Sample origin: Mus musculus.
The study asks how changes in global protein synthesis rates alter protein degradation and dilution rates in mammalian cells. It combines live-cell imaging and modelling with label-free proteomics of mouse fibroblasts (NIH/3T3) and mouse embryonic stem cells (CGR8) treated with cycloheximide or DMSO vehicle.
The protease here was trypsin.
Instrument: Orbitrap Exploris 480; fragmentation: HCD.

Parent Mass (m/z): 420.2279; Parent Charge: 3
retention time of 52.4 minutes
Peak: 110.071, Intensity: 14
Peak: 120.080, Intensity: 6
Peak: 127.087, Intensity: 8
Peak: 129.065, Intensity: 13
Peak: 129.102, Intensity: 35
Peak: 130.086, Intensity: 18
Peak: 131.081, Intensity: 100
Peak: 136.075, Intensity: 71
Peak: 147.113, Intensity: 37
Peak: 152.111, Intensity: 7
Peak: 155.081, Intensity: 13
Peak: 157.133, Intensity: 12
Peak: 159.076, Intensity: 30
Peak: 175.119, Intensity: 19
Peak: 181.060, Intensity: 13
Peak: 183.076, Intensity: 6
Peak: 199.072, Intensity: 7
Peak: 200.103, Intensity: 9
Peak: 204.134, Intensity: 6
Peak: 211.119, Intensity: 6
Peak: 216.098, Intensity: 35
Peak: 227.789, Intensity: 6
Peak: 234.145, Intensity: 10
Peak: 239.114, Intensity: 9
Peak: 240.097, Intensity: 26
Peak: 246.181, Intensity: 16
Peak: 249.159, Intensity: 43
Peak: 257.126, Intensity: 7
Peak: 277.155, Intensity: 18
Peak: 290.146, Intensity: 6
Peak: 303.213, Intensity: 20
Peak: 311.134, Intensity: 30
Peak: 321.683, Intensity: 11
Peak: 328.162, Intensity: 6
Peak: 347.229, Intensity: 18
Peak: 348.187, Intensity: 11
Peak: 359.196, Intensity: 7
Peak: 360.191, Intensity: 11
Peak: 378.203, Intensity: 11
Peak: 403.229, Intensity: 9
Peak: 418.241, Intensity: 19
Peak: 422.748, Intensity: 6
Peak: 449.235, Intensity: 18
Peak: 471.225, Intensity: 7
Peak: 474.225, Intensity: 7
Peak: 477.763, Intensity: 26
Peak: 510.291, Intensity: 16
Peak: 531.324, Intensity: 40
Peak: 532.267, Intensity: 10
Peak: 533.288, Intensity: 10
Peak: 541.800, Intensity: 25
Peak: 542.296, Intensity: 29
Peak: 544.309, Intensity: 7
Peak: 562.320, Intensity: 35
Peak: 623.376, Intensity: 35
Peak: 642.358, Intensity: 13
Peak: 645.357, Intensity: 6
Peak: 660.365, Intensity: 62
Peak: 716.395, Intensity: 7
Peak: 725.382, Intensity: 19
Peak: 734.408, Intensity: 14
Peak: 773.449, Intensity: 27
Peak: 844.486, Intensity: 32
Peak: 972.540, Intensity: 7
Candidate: SAQQALELDRK 99%
Monoisotopic mass: 1257.6677 Da
Mass error: -4.6 ppm
Backbone bonds with an ion: 9 of 10
Organism: Mus musculus
Order taken from the database: S1-A2
Peaks accounted for: 129.102 is y1-H2O, 130.086 is y1-NH3, 131.081 is a2, 147.113 is y1, 152.111 is y2^2, 159.076 is b2, 200.103 is internal AQ, 257.126 is internal QQ, 303.213 is y2, 321.683 is y5-H2O^2, 328.162 is internal AQQ, 418.241 is y3, 422.748 is y7^2, 531.324 is y4, 541.800 is y9-H2O^2, 542.296 is y9-NH3^2, 642.358 is y5-H2O, 660.365 is y5, 773.449 is y6, 844.486 is y7, 972.540 is y8